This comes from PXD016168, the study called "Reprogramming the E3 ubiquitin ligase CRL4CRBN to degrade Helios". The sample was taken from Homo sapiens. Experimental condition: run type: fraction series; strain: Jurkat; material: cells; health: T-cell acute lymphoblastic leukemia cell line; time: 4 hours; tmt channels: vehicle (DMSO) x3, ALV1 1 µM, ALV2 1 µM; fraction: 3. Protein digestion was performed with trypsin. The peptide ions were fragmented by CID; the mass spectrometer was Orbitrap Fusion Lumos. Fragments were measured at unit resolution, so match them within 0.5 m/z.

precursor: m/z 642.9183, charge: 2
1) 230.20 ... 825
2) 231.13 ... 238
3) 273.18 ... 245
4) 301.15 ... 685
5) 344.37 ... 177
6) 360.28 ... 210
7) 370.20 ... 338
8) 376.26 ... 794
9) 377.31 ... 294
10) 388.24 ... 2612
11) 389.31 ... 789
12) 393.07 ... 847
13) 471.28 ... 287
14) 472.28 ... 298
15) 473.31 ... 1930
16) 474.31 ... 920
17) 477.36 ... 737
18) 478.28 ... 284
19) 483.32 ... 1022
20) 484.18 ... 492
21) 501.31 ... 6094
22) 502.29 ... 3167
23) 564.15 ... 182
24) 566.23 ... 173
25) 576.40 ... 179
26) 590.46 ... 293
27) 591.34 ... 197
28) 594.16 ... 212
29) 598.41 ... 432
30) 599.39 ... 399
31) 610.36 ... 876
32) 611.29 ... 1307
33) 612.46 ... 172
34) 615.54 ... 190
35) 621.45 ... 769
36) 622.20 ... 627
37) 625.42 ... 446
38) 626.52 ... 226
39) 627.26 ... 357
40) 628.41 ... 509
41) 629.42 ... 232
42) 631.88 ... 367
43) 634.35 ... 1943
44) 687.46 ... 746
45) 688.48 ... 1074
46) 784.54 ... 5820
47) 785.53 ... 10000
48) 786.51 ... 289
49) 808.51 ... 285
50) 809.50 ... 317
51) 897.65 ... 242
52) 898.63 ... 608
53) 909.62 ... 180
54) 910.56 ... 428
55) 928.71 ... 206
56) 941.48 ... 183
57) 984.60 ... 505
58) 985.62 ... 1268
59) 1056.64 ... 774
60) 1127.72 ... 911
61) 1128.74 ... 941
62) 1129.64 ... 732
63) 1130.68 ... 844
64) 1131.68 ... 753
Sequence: (+229.16)-ASLPPLTK(+229.16) (confident, 99%)
Modifications: a TMT 6/10/11-plex tag on the N-terminus and a TMT 6/10/11-plex tag on K8 | Theoretical neutral mass: 1283.8219 Da | Mass error: +0.1 ppm | Explained intensity: 41% | Bond coverage: 7 of 7 | Protein: Polyhomeotic-like protein 2 (PHC2, Q8IXK0) | Position in protein: 703-710 | Taxon: Homo sapiens
Annotated peaks:
mz,ion
501.31,b3
784.54,y5
388.24,b2
473.31,a3
483.32,b3-H2O
393.07,y5(2+)
376.26,y1
389.31,b2+i
687.46,y4
477.36,y2
301.15,b1
984.60,y7
598.41,b4
370.20,b2-H2O
590.46,y3
808.51,b6
478.28,y2+i
273.18,a1
897.65,y6
360.28,a2
909.62,b7